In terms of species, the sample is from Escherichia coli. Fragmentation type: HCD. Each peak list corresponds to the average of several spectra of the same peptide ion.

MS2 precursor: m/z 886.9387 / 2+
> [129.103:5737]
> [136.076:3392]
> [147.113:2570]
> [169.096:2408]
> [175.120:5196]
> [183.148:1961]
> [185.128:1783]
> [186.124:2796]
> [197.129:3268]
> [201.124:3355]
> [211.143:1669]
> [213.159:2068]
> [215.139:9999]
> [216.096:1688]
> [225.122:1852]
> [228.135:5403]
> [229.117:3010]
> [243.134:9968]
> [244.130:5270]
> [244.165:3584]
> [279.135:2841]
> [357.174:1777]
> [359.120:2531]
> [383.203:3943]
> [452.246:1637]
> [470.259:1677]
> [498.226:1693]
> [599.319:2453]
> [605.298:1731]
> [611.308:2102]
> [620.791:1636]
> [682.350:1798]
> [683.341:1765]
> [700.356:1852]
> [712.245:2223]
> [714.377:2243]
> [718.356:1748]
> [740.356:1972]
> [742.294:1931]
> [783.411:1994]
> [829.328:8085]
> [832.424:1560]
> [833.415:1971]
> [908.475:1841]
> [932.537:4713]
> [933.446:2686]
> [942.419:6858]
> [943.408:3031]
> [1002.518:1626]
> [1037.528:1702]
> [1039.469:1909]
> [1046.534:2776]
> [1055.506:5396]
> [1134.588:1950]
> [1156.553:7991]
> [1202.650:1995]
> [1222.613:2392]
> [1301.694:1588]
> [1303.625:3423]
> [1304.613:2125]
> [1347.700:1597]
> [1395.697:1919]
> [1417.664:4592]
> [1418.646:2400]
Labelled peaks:
a2	215.14
b2	243.13
y7	829.33
y10	1156.55
y8	942.42
y2-H2O	228.14
y9	1055.51
y12	1417.66
y3	383.20
y11	1303.63
int LS	201.12
y8 iso1	943.41
y2-NH3	229.12
b5-H2O	599.32
y12 iso1	1418.65
y11 iso1	1304.61
y6	742.29
b2-H2O	225.12
b6-H2O	700.36
b6	718.36
y4	498.23
b4	470.26
b4-H2O	452.25
Proposed peptide: ELLNFTLLSDEDHQV
Reliability: very high, 99%
Other contenders: none
Molecular formula: C78H121N19O28 | Calculated mass: 1771.8628 Da | Protein match: Peroxiredoxin Bcp (bcp, P0AE52) | Protein positions: 85-99 | Species: Escherichia coli | Order not fixed by the main ion series: E1-L2, D10-E11, H13-V15